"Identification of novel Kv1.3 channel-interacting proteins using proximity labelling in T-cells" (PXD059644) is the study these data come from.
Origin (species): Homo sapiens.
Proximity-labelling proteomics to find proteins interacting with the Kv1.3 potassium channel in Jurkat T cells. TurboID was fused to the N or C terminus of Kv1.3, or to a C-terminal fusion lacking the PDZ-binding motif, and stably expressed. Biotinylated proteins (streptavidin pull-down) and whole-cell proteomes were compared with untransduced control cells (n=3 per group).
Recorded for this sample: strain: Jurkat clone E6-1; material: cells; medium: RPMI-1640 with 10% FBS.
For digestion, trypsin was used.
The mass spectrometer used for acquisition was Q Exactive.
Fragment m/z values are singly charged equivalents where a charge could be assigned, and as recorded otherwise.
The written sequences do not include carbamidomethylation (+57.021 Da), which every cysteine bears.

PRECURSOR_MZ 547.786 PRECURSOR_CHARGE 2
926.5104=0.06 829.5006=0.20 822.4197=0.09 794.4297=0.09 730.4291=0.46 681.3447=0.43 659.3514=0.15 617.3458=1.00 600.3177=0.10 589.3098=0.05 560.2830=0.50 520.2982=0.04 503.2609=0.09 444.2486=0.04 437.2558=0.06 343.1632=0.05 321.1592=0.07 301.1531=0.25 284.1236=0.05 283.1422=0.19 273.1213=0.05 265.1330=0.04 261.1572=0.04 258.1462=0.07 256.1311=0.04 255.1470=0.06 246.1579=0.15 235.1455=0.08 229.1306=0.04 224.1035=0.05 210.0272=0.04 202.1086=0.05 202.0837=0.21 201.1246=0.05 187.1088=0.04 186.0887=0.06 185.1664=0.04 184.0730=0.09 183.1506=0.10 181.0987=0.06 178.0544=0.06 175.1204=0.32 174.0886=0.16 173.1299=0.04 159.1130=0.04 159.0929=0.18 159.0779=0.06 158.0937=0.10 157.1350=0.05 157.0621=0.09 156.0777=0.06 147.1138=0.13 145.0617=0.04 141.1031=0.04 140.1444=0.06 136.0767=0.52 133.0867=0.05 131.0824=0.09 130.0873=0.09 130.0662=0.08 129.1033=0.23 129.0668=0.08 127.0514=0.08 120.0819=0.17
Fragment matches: [(175.1204, "y1"), (437.2558, "y3"), (681.3447, "y5"), (794.4297, "y6"), (202.0837, "b2"), (301.1531, "b3"), (158.0937, "y1-17"), (321.1592, "y2-17"), (617.3458, "y5-64"), (730.4291, "y6-64"), (829.5006, "y7-64"), (184.0730, "b2-18"), (283.1422, "b3-18"), (284.1236, "b3-17"), (174.0886, "a2"), (136.0767, "Imm-Y")]
Best match: NSVLPM(ox)VYR, confident, 99%
Elemental formula: C48H79N13O14S; Monoisotopic mass: 1093.5590 Da; Intensity explained: 52%; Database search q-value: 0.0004; Organism: Homo sapiens; Precursor neutral mass: 1093.557 Da; Residues whose order the peaks leave open: N1-S2, P5-M6, V7-Y8